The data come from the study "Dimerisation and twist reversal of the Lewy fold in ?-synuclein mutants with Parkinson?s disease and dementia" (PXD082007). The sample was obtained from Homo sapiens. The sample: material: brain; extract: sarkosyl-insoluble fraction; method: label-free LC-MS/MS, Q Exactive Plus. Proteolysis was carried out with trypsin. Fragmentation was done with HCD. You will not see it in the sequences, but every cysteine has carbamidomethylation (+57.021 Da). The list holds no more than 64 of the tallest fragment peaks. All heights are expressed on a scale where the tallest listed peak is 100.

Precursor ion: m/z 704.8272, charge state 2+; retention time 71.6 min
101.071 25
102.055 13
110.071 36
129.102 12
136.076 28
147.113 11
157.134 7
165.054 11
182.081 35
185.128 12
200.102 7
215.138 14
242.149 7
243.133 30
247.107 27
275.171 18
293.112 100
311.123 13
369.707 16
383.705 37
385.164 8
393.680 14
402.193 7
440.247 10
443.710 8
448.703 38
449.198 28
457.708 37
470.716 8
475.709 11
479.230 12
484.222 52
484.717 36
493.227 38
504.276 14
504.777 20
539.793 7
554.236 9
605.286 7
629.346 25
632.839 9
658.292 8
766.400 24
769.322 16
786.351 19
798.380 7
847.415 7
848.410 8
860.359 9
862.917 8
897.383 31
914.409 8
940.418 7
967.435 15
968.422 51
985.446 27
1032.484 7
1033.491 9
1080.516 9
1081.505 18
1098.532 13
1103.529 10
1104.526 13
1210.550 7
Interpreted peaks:
- y1, 182.081
- y2, 311.123
- b6, 658.292
- b7, 786.351
- b7 2+, 393.680
- b8, 914.409
- b8 2+, 457.708
- b9, 985.446
- b9 2+, 493.227
- b10, 1098.532
- y2-H2O, 293.112
- y5-H2O, 605.286
- b5-NH3, 554.236
- b7-NH3, 769.322
- b7-NH3 2+, 385.164
- b8-NH3, 897.383
- b8-H2O 2+, 448.703
- b8-NH3 2+, 449.198
- b9-H2O, 967.435
- b9-NH3, 968.422
- b9-H2O 2+, 484.222
- b9-NH3 2+, 484.717
- b10-H2O, 1080.516
- b10-NH3, 1081.505
- b11-NH3, 1210.550
- a1, 101.071
- int. AL-CO, 157.134
- int. AL, 185.128
- int. QA, 200.102
- int. LE-CO, 215.138
- int. LE, 243.133
- E immonium, 102.055
- H immonium, 110.071
- Y immonium, 136.076
First choice: QGTFHSQQALEY
Estimated confidence: secure
Could also be: n/a
Modifications: none
Monoisotopic mass: 1407.6419 Da
Error: -1.5 ppm
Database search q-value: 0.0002
Source protein: Succinate--CoA ligase [ADP/GDP-forming] subunit alpha, mitochondrial (SUCLG1, P53597)
Measured neutral mass: 1407.640 Da
Peptide ends: one end was not made by the enzyme